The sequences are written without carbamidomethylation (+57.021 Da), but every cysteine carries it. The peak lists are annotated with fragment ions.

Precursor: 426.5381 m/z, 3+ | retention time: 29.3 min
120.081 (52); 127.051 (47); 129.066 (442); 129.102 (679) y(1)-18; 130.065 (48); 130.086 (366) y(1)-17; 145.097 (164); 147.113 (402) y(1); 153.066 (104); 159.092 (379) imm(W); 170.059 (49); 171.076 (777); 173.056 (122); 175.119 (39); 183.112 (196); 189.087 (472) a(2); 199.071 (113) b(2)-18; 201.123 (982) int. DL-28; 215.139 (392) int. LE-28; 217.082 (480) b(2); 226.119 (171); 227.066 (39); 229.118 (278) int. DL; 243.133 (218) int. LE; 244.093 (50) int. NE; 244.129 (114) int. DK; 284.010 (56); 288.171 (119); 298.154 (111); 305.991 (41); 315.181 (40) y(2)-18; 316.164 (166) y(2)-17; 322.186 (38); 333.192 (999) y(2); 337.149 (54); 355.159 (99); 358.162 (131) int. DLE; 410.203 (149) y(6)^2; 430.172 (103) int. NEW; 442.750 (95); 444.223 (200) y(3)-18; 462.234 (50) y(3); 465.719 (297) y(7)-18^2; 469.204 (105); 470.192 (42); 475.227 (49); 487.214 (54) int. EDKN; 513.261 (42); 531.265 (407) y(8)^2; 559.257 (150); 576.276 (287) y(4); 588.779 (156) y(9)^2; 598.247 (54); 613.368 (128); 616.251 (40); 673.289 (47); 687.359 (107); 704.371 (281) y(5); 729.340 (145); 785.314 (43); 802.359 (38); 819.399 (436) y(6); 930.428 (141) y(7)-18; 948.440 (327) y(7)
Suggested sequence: TDLEDKNEWK
Chance of being right: 99%
Elemental formula: C55H84N14O21
Matched intensity: 70%
Source protein: Vesicular integral-membrane protein VIP36 (LMAN2, Q12907)
Protein positions: 228-237
Organism: Homo sapiens
Neutral mass: 1276.592 Da
Residues the ladder does not order: none

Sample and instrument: Origin (species): Homo sapiens. Fragment ions were generated by HCD.